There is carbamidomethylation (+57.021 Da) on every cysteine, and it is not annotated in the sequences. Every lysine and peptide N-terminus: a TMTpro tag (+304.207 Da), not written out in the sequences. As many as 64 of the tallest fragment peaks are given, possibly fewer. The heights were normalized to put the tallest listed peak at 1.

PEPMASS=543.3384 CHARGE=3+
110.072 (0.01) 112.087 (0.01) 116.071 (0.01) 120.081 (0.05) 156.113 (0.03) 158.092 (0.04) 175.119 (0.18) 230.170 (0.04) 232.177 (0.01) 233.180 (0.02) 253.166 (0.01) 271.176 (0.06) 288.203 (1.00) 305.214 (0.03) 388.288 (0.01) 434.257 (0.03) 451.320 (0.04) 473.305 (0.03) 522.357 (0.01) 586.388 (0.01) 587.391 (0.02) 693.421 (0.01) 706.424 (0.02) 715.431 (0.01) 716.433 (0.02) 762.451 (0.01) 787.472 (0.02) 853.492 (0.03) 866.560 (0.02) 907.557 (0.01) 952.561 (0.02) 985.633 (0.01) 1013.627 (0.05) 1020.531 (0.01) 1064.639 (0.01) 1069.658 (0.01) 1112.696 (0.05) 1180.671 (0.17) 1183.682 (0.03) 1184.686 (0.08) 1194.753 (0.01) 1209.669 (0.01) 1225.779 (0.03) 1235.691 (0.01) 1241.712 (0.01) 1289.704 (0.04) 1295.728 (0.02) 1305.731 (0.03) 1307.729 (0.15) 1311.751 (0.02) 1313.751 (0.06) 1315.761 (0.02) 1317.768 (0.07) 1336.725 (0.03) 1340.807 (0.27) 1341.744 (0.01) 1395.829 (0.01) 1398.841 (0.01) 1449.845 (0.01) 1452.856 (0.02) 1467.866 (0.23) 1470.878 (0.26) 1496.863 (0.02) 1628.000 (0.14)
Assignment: EKFVLDLR 99%
Calculated monoisotopic mass: 1626.9954 Da | Precursor mass error: -1.3 ppm | Cleavages seen: 7 of 7 | From protein: PDZ and LIM domain protein 7 isoform X4 (PDLIM7, A0A9F5MQZ8) | Location: 205-212 | Taxon: Python bivittatus | Order not shown by the fragments: none
Peaks accounted for: 288.20 y(2), 1340.81 b(6), 175.12 y(1), 1628.00 precursor, 271.18 y(2)-NH3, 120.08 imm. F, 1112.70 b(4), 1013.63 b(3), 158.09 y(1)-NH3, 434.26 b(1), 305.21 whole tag, 1225.78 b(5), 866.56 b(2), 112.09 imm. R-NH3, 762.45 y(6), 985.63 a(3), 1194.75 y(7)

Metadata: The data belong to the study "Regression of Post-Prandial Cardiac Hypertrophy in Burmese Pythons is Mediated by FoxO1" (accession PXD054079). Organism: Python bivittatus. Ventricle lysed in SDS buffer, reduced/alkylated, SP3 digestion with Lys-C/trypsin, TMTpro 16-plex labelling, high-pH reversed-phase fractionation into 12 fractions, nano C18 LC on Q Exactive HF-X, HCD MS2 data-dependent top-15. Recorded for this sample: material: heart ventricle tissue; mixed: pooled feeding timepoints (TMT multiplex). Protein cleavage by trypsin. Spectra from Q Exactive HF-X. Peaks come from MaxQuant's processed lists, in which most multiply charged fragments are given as 1+.